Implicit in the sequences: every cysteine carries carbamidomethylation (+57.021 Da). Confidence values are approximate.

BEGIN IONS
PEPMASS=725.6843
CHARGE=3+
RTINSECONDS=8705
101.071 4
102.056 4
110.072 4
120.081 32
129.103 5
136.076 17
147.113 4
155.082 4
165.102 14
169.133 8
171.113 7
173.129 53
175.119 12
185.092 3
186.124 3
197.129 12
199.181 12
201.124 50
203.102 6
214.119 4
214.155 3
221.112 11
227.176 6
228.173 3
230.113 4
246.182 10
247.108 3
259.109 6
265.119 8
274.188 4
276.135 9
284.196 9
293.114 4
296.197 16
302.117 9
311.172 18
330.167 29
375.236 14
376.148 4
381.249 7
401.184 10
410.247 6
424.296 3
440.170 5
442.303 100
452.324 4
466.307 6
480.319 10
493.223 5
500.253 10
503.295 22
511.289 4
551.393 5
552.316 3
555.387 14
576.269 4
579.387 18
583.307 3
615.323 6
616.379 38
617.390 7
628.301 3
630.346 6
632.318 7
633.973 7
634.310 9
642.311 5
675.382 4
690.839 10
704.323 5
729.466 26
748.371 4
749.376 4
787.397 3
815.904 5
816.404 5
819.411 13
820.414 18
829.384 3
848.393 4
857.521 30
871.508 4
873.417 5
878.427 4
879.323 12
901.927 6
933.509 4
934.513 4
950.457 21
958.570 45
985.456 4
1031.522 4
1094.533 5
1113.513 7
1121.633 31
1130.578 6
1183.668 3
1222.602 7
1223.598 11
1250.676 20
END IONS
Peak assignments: y1 +R 175.119, y5 632.318, y7 +TD 848.393, y8 +H 985.456, y10 +GA 1113.513, y14++ 787.397, y15++ +G 815.904, y16++ +N[+0.9840] 873.417, y17++ +G 901.927, y18++ +P 950.457, y18+++ 633.973, b2 +FQ 276.135, b2-NH3 259.109, immonium Q 101.071, immonium H 110.072, immonium F 120.081, y18+++ iso1 634.310, y15++ iso1 816.404
Call: FQPGN[+0.9840]GFSLLGAHTDSPCLR
Estimated probability: 90%
Molecular formula: C95H143N27O30S
Precursor mass error: +4.4 ppm
Explained intensity: 14%
Bond coverage: 10 of 19
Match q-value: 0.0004
Measured neutral mass: 2174.031 Da
Residues the ladder does not order: F1-Q2, F7-L10, G11-A12, T14-D15, S16-L19

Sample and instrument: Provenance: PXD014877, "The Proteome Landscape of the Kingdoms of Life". Automated in-StageTip (PreOmics iST) lysis, reduction and alkylation at 95 °C, trypsin/LysC digestion; eukaryotic peptides fractionated into 8 high-pH reversed-phase fractions; nanoLC on uPAC micropillar columns, label-free DDA on Q Exactive HF-X. Recorded for this sample: organism: Gallus gallus; fraction: high-pH fraction 7. Digestion of the proteins employed trypsin. Fragmentation type: HCD.